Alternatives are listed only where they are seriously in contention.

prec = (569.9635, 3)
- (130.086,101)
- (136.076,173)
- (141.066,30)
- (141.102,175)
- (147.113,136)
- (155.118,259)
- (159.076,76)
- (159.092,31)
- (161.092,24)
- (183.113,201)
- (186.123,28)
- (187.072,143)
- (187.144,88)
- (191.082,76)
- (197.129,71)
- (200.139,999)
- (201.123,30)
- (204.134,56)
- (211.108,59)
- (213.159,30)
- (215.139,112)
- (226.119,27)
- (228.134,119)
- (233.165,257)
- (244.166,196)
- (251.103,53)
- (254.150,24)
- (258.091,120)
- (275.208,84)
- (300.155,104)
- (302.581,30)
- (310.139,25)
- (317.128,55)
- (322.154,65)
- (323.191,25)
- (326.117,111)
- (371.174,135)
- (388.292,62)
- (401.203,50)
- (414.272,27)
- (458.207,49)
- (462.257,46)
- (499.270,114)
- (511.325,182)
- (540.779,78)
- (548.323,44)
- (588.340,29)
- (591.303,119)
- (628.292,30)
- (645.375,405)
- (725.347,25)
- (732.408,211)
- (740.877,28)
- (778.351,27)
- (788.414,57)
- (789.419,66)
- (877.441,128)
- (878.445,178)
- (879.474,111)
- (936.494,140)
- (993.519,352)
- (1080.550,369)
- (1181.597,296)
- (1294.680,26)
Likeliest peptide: NIGEITSGGFSPC(cam)LKK
Confidence: very high
Other contenders: none in contention
Modified residues: carbamidomethylation on C13 | Chemical formula: C74H122N20O24S | Theoretical neutral mass: 1706.8662 Da | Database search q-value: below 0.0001 | Taxon: Cajanus cajan | Precursor neutral mass: 1706.869 Da | Order taken from the database: N1-I2, G3-E4
Assignments: 147.113 = y1, 275.208 = y2, 388.292 = y3, 548.323 = y4, 645.375 = y5, 323.191 = y5++, 732.408 = y6, 879.474 = y7, 936.494 = y8, 993.519 = y9, 1080.550 = y10, 540.779 = y10++, 1181.597 = y11, 591.303 = y11++, 1294.680 = y12, 740.877 = y14++, 228.134 = b2, 130.086 = y1-NH3, 788.414 = y15-H2O++, 211.108 = b2-NH3, 200.139 = a2, 159.076 = int(GE-CO), 187.072 = int(GE), 187.144 = int(IT-CO), 197.129 = int(IT-H2O), 215.139 = int(IT), 258.091 = int(PC(cam)), 300.155 = int(IGE), 371.174 = int(PC(cam)L), 401.203 = int(GEIT), 458.207 = int(SPC(cam)L), 499.270 = int(PC(cam)LK)

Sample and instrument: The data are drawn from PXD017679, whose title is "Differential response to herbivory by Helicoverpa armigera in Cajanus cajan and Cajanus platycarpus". The sample originates from Cajanus cajan. Conditions of this sample: material: leaf. Digestion of the proteins employed trypsin. The measurements were made on Q Exactive HF.